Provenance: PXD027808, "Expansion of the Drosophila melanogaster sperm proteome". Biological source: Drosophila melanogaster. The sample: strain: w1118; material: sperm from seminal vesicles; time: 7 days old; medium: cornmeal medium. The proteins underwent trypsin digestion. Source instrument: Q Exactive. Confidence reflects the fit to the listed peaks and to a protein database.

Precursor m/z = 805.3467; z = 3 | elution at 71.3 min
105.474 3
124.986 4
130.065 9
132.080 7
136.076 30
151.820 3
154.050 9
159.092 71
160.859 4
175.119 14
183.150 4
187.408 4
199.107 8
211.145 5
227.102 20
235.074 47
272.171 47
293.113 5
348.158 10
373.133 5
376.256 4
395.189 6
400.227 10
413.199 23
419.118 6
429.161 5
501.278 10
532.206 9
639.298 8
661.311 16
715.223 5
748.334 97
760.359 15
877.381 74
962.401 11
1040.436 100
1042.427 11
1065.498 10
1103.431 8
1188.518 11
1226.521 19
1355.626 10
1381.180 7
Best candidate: SM(ox)ISDPISDPEWYESC(cam)TQPR
ID confidence: confident
Competing matches: n/a
PTMs: oxidation on M2 and carbamidomethylation on C16; Formula: C102H152N26O38S2; Backbone bonds with an ion: 13 of 19; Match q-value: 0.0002; Source protein: Dynein axonemal heavy chain 7 (Dhc36C, A0A6H2EJG3); Species: Drosophila melanogaster
Marked peaks: y8 (1040.436), y6 (748.334), y7 (877.381), immonium W (159.092), b2 (235.074), y2 (272.171), immonium Y (136.076), int ISDP (413.199), int PE (227.102), y9 (1226.521), y5 (661.311), b7 (760.359), y1 (175.119), b11 (1188.518), b9 (962.401), y4 (501.278), b3 (348.158), y3 (400.227), b5-H2O (532.206), int PE-CO (199.107), int PISDPE (639.298), int PI (211.145), int SDPE (429.161), int YE (293.113), int PI-CO (183.150)